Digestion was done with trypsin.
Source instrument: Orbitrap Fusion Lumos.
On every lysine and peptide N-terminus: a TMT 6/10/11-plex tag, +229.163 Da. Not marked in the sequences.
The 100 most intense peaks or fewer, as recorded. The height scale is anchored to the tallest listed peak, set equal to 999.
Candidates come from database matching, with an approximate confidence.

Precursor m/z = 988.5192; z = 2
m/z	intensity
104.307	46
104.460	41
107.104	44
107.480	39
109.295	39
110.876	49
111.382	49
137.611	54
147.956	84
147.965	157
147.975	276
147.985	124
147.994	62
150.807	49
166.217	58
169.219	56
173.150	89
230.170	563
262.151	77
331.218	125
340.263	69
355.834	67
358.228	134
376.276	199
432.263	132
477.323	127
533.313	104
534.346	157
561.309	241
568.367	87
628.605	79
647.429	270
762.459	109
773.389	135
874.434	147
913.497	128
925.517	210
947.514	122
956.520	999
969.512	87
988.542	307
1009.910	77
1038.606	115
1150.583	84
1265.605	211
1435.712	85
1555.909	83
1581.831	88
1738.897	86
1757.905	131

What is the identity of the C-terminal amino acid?
K, that is, lysine.

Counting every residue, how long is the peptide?
Number of residues: 13.

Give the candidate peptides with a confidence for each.
TTEM[+15.9949]ETIYDLGTK
ID confidence: near certain
Close rivals: none in contention

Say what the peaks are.
230.170  whole tag
331.218  b1
376.276  y1
432.263  b2
477.323  y2
533.313  a3
534.346  y3
561.309  b3
647.429  y4
762.459  y5
773.389  b5-CH4SO
874.434  b6-CH4SO
925.517  y6
956.520  precursor-CH4SO²⁺
1038.606  y7
1150.583  b8-CH4SO
1265.605  b9-CH4SO
1435.712  b11-CH4SO
1581.831  y12-CH4SO

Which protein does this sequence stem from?
RuvB-like helicase (RUVBL2, A0A8C0NK68), residues 165 to 177.